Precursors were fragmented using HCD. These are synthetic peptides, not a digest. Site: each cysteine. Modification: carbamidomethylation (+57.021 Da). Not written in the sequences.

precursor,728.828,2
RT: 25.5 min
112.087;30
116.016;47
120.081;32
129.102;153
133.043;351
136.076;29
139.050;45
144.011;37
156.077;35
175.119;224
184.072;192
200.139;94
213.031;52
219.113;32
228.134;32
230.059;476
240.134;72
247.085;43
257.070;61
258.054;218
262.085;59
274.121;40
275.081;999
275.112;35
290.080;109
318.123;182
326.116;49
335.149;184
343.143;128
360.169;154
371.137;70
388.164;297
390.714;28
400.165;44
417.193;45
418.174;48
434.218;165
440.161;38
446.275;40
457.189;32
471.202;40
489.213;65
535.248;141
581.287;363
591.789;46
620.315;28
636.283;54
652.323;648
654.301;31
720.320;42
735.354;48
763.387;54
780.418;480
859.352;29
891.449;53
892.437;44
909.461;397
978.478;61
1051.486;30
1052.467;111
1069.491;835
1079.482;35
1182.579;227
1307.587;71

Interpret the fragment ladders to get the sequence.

From precursor m/z 728.828 and charge 2+, the neutral mass comes to 1455.641 Da.

The y ions, taken from the C-terminus, build up from water plus a proton (19.018):
y1 175.119: +156.101 = R
y2 335.149: +160.030 = C(+57.02)
y3 434.218: +99.069 = V
y4 581.287: +147.069 = F
y5 652.323: +71.036 = A
y6 780.418: +128.095 = K
y7 909.461: +129.043 = E
y8 1069.491: +160.030 = C(+57.02)
y9 1182.579: +113.088 = L/I
Beyond the last y ion, up to the whole peptide (MH+): 274.07 = a gap (could be C(+57.02) + N, in either order)

b-ion series, N-terminus onward, starting at 1.007 (a proton):
b2 275.081: +274.074 = a gap (could be C(+57.02) + N, in either order)
b3 388.164: +113.083 = L/I

Putting the steps together: [274.074 Da]LCEKAFVCR. This is not a full sequence. Mass does not tell L from I, so L stands for either.

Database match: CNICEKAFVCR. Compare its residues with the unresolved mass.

C(cam)N accounts for the 274.074 gap (calc. 274.074).
Its calculated mass is 1455.642 Da, and the precursor gives 1455.641.

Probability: 99%
Peaks accounted for: 175.119 y1 | 335.149 y2 | 434.218 y3 | 581.287 y4 | 652.323 y5 | 780.418 y6 | 390.714 y6^2 | 909.461 y7 | 1069.491 y8 | 535.248 y8^2 | 1182.579 y9 | 591.789 y9^2 | 275.081 b2 | 388.164 b3 | 318.123 y2-17 | 417.193 y3-17 | 763.387 y6-17 | 891.449 y7-18 | 892.437 y7-17 | 1051.486 y8-18 | 1052.467 y8-17 | 257.070 b2-18 | 258.054 b2-17 | 371.137 b3-17 | 133.043 a1 | 247.085 a2 | 360.169 a3 | 720.320 precursor-17^2 | 200.139 int. KA | 219.113 int. AF | 228.134 int. NI | 262.085 int. CE-28 | 274.121 int. IC | 290.080 int. CE | 400.165 int. CEK-18 | 418.174 int. CEK | 446.275 int. KAFV | 489.213 int. CEKA | 112.087 immonium R-17 | 120.081 immonium F